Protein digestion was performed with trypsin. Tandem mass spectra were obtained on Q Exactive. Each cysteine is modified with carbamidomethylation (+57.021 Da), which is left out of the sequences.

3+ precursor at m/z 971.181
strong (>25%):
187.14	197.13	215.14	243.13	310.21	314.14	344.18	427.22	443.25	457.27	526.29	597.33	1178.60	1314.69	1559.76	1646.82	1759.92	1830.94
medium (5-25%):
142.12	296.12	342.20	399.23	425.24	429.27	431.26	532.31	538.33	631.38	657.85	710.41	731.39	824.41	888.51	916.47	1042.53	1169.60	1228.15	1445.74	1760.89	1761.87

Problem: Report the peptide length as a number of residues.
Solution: The peptide has 27 residues.

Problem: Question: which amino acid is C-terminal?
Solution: Lysine, symbol K.

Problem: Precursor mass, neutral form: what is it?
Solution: 2910.521 Da, found by subtracting 1.00728 from the m/z and multiplying the difference by 3.

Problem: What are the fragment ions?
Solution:
  187.14 a2
  197.13 b2-H2O
  215.14 b2
  243.13 int(LE)
  296.12 int(PSE-H2O)
  310.21 b3-H2O
  314.14 int(PSE)
  342.20 int(LEV)
  344.18 int(TLE)
  427.22 int(PSEL)
  429.27 a4
  431.26 y4
  443.25 int(TLEV)
  457.27 b4
  526.29 int(PSELV)
  532.31 y5
  538.33 b5-H2O
  597.33 int(PSELVA)
  631.38 y6
  657.85 y12^2
  888.51 y8
  1169.60 y22-H2O^2
  1178.60 y22^2
  1228.15 y23^2
  1314.69 y12
  1445.74 y13
  1559.76 y14
  1646.82 y15
  1759.92 y16
  1830.94 y17

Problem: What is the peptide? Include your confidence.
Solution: ITLEVPSELVALSNMPAEEEKVTGNLK
How sure: 99%

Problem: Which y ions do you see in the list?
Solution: y4, y5, y6, y8, y12, y13, y14, y15, y16, y17, y22 and y23.